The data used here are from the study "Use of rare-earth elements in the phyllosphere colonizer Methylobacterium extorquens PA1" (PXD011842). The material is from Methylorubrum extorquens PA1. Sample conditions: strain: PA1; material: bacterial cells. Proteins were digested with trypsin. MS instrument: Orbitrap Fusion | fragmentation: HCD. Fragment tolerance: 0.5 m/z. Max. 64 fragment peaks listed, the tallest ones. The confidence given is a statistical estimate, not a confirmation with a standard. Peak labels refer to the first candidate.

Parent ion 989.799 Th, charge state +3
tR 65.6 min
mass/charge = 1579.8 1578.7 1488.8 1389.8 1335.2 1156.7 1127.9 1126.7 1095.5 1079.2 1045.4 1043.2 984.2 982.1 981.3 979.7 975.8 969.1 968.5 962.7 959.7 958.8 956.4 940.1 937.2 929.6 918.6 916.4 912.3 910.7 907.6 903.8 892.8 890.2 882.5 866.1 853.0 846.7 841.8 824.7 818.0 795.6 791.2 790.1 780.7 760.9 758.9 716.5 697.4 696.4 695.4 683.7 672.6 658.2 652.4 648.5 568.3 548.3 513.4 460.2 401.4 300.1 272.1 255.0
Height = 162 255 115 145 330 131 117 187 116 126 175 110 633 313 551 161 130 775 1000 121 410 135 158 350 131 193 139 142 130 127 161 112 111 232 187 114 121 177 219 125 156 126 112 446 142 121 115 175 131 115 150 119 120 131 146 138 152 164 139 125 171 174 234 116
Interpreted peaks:
- y4+, 513.4
- y8+, 916.4
- y9+ +E, 1045.4
- y12++ +SFS, 683.7
- y14+ +PD, 1578.7
- y14++, 790.1
- y15++ +I, 846.7
- b2+ +WI, 300.1
- b3+ +T, 401.4
- b11+, 1389.8
- b15++, 918.6
- b20+++, 795.6
- b5-H2O+, 568.3
- b6-NH3+, 697.4
- a2+, 272.1
- b11++ or y6-NH3+, 695.4
- y16++ or y23+++, 890.2
- y14+ isotope, 1579.8
Interpretation: WITANKEWC(cam)SIPDSFSEGFKADHNK
ID confidence: 90%
Formula: C133H191N35O41S
Calculated monoisotopic mass: 2966.3657 Da
Share of listed intensity explained: 25%
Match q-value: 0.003
Protein's organism: Methylorubrum extorquens
Order taken from the database: W1-I2, A4-S10, P12-D13, S14-F15, G18-K20, D22-K25